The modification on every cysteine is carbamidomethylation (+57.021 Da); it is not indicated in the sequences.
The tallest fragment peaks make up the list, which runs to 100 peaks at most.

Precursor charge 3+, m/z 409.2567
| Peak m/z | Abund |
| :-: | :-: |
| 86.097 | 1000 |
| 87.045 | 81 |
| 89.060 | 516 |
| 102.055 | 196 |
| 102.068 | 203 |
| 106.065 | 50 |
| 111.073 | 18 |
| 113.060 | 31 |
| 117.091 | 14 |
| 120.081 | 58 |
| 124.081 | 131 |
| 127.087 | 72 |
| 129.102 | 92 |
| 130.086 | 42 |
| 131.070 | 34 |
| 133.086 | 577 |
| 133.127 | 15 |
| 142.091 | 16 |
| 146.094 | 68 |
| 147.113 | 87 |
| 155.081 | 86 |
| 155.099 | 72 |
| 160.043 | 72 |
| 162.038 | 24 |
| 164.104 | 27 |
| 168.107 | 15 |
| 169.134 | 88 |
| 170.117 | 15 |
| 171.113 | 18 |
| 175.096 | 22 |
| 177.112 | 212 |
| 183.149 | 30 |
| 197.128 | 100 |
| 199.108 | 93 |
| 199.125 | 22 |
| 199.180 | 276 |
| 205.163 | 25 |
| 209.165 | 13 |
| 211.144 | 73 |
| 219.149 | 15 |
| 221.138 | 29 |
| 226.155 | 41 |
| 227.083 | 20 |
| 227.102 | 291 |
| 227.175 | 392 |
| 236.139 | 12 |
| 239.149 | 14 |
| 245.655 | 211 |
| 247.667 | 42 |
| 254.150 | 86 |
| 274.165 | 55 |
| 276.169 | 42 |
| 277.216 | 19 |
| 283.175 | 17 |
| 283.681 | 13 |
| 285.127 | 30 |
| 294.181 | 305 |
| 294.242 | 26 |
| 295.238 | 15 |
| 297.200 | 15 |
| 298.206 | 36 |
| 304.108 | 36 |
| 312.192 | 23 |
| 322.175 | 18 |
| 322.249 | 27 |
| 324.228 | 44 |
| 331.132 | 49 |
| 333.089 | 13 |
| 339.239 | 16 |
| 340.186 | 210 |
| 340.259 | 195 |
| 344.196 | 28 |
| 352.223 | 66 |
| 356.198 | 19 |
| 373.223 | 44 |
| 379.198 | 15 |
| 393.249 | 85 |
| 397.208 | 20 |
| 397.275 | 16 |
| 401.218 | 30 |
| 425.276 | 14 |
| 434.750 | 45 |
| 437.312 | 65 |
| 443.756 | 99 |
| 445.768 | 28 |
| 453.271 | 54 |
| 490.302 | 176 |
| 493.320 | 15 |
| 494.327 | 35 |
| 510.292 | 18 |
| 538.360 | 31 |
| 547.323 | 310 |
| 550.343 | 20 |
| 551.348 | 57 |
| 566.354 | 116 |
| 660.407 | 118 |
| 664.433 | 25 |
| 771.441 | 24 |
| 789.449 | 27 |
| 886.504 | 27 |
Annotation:
147.113 y1
294.181 y2
393.249 y3
197.128 y3²⁺
490.302 y4
245.655 y4²⁺
547.323 y5
274.165 y5²⁺
660.407 y6
789.449 y7
886.504 y8
443.756 y8²⁺
227.175 b2
340.259 b3
437.312 b4
566.354 b5
129.102 y1-H2O
130.086 y1-NH3
276.169 y2-H2O
771.441 y7-H2O
434.750 y8-H2O²⁺
209.165 b2-H2O
322.249 b3-H2O
199.180 a2
538.360 a5
127.087 int. GP-CO
155.081 int. GP
171.113 int. LG
183.149 int. LP-CO
199.108 int. PE-CO
211.144 int. LP
227.102 int. PE
254.150 int. GPV
322.175 int. LPE-H2O
324.228 int. ILP
340.186 int. LPE
344.196 int. PVF
397.208 int. PELG
401.218 int. GPVF
453.271 int. ILPE
86.097 imm L/I
102.055 imm E
120.081 imm F
Plausible peptides:
- LILPELGPVFK, probability 99%
Modified residues: none
Elemental formula: C61H100N12O14
Calculated monoisotopic mass: 1224.7482 Da
Precursor error: +0.1 ppm
Cleavages seen: 9 of 10
Protein: SCY1-like protein 2 (SCYL2, Q6P3W7)
Protein positions: 408-418
Species: Homo sapiens
Order taken from the database: none

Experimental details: The sample was obtained from Homo sapiens. Sample details: strain: A549; material: cells; treatment: TNF-alpha; extract: FLAG-TNF receptor complex pull-down, in-gel digestion; method: SILAC labelling; fraction: 4. Enzymatic digestion was performed using trypsin. Fragmentation = HCD.